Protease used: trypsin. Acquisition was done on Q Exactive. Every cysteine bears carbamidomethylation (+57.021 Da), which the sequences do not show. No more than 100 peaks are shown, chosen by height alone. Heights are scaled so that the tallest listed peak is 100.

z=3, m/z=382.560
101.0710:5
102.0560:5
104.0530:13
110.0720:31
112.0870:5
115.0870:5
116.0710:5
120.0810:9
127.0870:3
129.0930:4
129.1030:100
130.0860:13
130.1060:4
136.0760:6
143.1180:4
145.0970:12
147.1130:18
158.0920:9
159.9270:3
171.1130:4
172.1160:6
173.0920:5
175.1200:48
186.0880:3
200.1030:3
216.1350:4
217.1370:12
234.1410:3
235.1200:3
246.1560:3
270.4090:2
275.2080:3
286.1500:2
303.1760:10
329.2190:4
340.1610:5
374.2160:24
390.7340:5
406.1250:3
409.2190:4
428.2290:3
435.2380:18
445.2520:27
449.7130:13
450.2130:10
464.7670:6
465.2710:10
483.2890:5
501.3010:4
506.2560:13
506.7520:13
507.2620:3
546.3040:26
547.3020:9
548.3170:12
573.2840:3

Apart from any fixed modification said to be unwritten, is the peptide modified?
None.

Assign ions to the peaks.
175.1200 y1, 303.1760 y2, 374.2160 y3, 445.2520 y4, 546.3040 y5, 501.3010 b5, 158.0920 y1-NH3, 286.1500 y2-NH3, 428.2290 y4-NH3, 483.2890 b5-H2O, 101.0710 Q immonium, 112.0870 R-NH3 immonium, 547.3020 y5 M+1

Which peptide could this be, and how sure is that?
- KLATSVTAAQR [near certain]

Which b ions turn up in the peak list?
b5.

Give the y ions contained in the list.
y1, y2, y3, y4 and y5.

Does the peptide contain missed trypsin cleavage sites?
1 left uncut: after K1.